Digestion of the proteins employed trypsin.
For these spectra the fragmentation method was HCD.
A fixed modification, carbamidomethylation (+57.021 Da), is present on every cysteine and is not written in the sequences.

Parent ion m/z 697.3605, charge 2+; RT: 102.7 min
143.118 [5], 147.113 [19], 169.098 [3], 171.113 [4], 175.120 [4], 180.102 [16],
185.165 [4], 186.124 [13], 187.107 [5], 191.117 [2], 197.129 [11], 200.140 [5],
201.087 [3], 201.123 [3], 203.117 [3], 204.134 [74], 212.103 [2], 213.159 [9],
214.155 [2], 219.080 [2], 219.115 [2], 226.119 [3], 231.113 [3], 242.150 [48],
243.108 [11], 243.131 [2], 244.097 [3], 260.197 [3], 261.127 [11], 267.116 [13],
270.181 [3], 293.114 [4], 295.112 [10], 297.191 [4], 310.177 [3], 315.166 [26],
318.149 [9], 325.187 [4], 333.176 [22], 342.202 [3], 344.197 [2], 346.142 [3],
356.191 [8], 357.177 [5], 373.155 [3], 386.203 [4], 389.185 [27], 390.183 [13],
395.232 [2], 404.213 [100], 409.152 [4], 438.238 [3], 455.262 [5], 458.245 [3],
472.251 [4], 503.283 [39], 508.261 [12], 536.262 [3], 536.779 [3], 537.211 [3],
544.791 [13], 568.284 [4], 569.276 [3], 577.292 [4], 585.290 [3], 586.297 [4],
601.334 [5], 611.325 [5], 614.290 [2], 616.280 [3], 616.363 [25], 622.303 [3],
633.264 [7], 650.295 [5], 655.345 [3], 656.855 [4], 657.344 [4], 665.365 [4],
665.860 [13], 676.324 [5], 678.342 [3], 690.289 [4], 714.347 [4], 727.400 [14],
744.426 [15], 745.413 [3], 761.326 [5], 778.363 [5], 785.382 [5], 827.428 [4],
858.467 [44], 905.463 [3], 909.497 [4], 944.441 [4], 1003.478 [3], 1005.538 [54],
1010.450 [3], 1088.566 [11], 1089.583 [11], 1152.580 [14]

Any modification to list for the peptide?
Affirmative: oxidation on M4.

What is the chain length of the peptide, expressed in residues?
It contains 13 residues.

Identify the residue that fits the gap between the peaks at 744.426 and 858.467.
The peaks are 114.041 apart, matching asparagine (N) with residue mass 114.043.

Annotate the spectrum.
m/z 143.118: int GL-CO
m/z 147.113: y1
m/z 171.113: int GL
m/z 185.165: int LV-CO
m/z 186.124: y2-H2O
m/z 187.107: y2-NH3
m/z 201.087: int AE
m/z 204.134: y2
m/z 213.159: int LV
m/z 214.155: a3
m/z 242.150: b3
m/z 243.108: int NQ
m/z 261.127: int LM(+15.99)
m/z 267.116: int M(+15.99)F-CO
m/z 295.112: int M(+15.99)F
m/z 315.166: y3-H2O
m/z 318.149: int GLM(+15.99)
m/z 325.187: b4-CH4SO
m/z 333.176: y3
m/z 356.191: int NQL
m/z 357.177: int VAEG
m/z 386.203: y4-H2O
m/z 389.185: b4
m/z 404.213: y4
m/z 409.152: int M(+15.99)FN
m/z 455.262: int NQLV
m/z 503.283: y5
m/z 537.211: int M(+15.99)FNQ
m/z 586.297: b6-CH4SO
m/z 616.363: y6
m/z 622.303: a6
m/z 633.264: b6-NH3
m/z 650.295: b6
m/z 665.365: precursor-CH4SO++
m/z 727.400: y7-NH3
m/z 744.426: y7
m/z 761.326: b7-NH3
m/z 778.363: b7
m/z 858.467: y8
m/z 1005.538: y9
m/z 1152.580: y10

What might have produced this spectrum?
1. AGLM(+15.99)FNQLVAEGK | 99%